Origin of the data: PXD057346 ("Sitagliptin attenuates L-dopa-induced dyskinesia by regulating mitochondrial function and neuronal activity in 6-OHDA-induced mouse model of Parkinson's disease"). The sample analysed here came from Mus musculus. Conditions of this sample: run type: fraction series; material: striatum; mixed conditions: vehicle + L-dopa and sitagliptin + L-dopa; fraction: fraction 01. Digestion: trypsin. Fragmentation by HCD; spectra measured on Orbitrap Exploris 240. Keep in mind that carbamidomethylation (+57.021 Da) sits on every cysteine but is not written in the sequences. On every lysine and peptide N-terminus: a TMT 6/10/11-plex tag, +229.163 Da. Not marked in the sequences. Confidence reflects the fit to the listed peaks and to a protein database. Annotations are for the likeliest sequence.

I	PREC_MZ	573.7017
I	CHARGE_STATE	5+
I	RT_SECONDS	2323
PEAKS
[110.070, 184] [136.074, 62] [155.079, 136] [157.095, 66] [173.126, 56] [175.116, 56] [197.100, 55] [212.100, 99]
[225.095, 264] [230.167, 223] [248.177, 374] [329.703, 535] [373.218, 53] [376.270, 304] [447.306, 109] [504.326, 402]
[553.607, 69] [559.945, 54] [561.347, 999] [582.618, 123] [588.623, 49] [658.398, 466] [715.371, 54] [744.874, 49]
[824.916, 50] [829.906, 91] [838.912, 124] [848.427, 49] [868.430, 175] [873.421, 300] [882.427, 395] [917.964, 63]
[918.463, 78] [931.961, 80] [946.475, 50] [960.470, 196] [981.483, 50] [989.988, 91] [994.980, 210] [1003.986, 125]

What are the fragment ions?
376.270 y1
447.306 y2
504.326 y3
561.347 y4
658.398 y5
329.703 y5++
373.218 y6++
744.874 b11++
838.912 b13++
882.427 b14++
588.623 b14+++
931.961 b15++
960.470 b16++
1003.986 b17++
829.906 b13-H2O++
873.421 b14-H2O++
994.980 b17-H2O++
155.079 internal PG
157.095 internal VG
212.100 internal PGG
110.070 immonium H
230.167 tag ion

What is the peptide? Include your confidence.
SHFESSTVRVESTSVGSISPGGAK, probability 99%